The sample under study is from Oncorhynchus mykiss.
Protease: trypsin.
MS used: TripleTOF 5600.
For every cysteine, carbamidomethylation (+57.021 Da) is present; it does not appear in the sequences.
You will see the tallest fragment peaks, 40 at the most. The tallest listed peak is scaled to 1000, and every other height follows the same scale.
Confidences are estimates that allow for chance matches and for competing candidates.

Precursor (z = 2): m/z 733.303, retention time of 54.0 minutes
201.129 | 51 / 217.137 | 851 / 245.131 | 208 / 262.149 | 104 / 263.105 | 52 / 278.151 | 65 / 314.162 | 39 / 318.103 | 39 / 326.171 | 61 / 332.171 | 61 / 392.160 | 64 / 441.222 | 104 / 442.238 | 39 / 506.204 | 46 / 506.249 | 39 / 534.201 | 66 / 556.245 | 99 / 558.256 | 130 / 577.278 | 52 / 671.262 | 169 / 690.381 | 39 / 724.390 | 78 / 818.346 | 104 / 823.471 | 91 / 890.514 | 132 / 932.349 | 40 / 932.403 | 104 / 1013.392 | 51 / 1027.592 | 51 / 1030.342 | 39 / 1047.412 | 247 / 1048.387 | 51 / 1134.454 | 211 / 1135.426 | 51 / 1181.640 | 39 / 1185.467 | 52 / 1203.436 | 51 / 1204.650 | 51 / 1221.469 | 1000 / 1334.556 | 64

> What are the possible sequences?
MISSDNFDDYMK
Certainty: 99%
Other candidates: none found

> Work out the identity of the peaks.
278.151 [y(2)] | 441.222 [y(3)] | 556.245 [y(4)] | 671.262 [y(5)] | 818.346 [y(6)] | 1047.412 [y(8)] | 1134.454 [y(9)] | 1221.469 [y(10)] | 1334.556 [y(11)] | 245.131 [b(2)] | 217.137 [a(2)] | 263.105 [FD internal]

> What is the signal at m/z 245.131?
Peak at m/z 245.131, assigned b(2): the first 2 residues (MI), charge 1+.

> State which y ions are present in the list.
y2, y3, y4, y5, y6, y8, y9, y10 and y11.

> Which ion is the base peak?
The ion observed at m/z 1221.469 is y(10). It represents the last 10 residues (SSDNFDDYMK), charge 1+.

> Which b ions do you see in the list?
b2.